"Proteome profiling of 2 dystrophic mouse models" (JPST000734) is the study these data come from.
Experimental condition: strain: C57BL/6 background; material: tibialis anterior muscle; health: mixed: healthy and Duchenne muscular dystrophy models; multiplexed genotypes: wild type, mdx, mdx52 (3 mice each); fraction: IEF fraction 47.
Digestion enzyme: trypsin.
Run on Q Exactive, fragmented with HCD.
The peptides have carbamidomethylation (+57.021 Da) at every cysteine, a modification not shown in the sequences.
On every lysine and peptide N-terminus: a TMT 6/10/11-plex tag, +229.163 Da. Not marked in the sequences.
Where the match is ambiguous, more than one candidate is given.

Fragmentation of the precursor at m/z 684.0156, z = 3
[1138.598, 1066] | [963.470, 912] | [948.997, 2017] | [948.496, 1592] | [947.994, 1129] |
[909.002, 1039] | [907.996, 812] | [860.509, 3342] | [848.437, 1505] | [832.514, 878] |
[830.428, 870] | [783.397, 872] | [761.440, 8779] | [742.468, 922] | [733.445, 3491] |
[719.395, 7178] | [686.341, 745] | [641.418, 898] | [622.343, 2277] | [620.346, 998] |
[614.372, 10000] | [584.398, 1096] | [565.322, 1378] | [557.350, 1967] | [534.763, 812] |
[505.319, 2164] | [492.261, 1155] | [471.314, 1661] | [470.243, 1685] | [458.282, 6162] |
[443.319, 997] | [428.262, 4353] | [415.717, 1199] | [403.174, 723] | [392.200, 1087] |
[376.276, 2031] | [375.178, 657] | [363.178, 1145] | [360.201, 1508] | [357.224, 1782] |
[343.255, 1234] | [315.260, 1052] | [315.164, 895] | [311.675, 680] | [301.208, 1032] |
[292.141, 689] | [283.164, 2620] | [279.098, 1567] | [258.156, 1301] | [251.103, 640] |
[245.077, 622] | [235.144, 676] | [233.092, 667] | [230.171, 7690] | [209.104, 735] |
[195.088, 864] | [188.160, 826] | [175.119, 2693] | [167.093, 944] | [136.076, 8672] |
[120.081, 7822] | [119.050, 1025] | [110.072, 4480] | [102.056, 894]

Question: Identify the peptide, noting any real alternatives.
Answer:
#1 IDVGFVYDEPGHAVM[Oxidation]R [near certain]

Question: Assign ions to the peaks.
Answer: immonium E at 102.056; immonium H at 110.072; immonium F at 120.081; immonium Y at 136.076; internal GH-CO at 167.093; y1 at 175.119; internal GH at 195.088; internal HA at 209.104; intact tag at 230.171; internal DE at 245.077; internal YD-CO at 251.103; y2-CH4SO at 258.156; internal YD at 279.098; y5-CH4SO 2+ at 283.164; internal PGH at 292.141; y5 2+ at 315.164; a1 at 315.260; b1 at 343.255; y3-CH4SO at 357.224; y7-CH4SO 2+ at 360.201; internal PGHA at 363.178; y7 2+ at 392.200; y4-CH4SO at 428.262; b2 at 458.282; y4 at 492.261; b3 at 557.350; y5-CH4SO at 565.322; b4 at 614.372; y6-CH4SO at 622.343; y6 at 686.341; y7-CH4SO at 719.395; a5 at 733.445; b5 at 761.440; y7 at 783.397; a6 at 832.514; y8-CH4SO at 848.437; b6 at 860.509; y9-CH4SO at 963.470; b8 at 1138.598

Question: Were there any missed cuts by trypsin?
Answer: No site was missed.